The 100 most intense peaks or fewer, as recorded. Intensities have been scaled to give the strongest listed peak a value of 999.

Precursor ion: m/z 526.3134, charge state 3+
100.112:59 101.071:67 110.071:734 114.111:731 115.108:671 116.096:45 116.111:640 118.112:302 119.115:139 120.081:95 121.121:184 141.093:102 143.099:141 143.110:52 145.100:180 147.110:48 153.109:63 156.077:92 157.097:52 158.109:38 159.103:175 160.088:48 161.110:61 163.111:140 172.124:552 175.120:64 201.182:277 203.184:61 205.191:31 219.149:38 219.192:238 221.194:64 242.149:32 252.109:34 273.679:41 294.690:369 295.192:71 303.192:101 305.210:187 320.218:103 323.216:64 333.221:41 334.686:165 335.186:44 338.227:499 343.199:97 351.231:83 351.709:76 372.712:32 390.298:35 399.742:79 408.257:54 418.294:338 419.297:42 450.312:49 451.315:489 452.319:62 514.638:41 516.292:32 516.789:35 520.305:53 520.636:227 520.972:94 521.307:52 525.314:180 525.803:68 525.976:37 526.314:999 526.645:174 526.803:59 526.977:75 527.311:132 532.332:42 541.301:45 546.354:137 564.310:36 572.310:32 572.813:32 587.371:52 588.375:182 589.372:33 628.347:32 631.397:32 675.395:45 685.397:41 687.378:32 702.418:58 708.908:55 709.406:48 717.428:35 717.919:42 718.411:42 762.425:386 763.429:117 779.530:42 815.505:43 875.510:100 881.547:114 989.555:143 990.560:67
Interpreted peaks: 451.315 -> y1 +K[+304.2054], 588.375 -> y2 +H, 294.690 -> y2 2+, 702.418 -> y3 +N, 351.709 -> y3 2+, 815.505 -> y4 +L, 408.257 -> y4 2+, 516.292 -> y6 2+ +TD, 418.294 -> b1 +[+304.2054]-L, 546.354 -> b2 +Q, 762.425 -> b4 +TD, 875.510 -> b5 +L, 989.555 -> b6 +N, 685.397 -> y3-NH3, 343.199 -> y3-NH3 2+, 399.742 -> y4-NH3 2+, 390.298 -> a1, 520.305 -> precursor-H2O 3+, 520.636 -> precursor-NH3 3+, 526.314 -> precursor 3+, 252.109 -> internal NH, 101.071 -> immonium Q, 110.071 -> immonium H, 305.210 -> intact tag, 114.111 -> reporter, 115.108 -> reporter, 116.111 -> reporter, 118.112 -> reporter, 119.115 -> reporter, 121.121 -> reporter, 295.192 -> y2 2+ isotope, 419.297 -> b1 isotope, 452.319 -> y1 isotope, 516.789 -> y6 2+ isotope, 520.972 -> precursor-NH3 3+ isotope, 521.307 -> precursor-NH3 3+ 2nd isotope, 526.645 -> precursor 3+ isotope, 526.977 -> precursor 3+ 2nd isotope, 527.311 -> precursor 3+ 3rd isotope, 589.372 -> y2 isotope, 763.429 -> b4 isotope, 990.560 -> b6 isotope
Proposed peptides:
#1 [+304.2054]-LQTDLNHK[+304.2054] - 0.99
Modifications: an iTRAQ 8-plex tag on the N-terminus and an iTRAQ 8-plex tag on K8
Chemical formula: C55[13C]14H117N19[15N]2O20
Calculated monoisotopic mass: 1575.9194 Da
Share of listed intensity explained: 63%
Bond coverage: 6 of 7
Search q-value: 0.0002
Source protein: Putative nucleoprotein TPR-like (C7M84_007958, A0A3R7M5P5)
Taxon: Penaeus vannamei

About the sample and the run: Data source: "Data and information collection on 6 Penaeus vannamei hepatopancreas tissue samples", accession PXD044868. The sample is from Penaeus vannamei. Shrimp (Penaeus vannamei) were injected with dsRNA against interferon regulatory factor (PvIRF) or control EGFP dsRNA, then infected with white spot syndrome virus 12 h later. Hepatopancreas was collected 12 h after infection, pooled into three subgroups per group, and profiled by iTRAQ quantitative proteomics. Recorded for this sample: material: hepatopancreas; treatment: white spot syndrome virus infection; time: 12 h post infection. Enzyme: trypsin. Instrument | Q Exactive HF.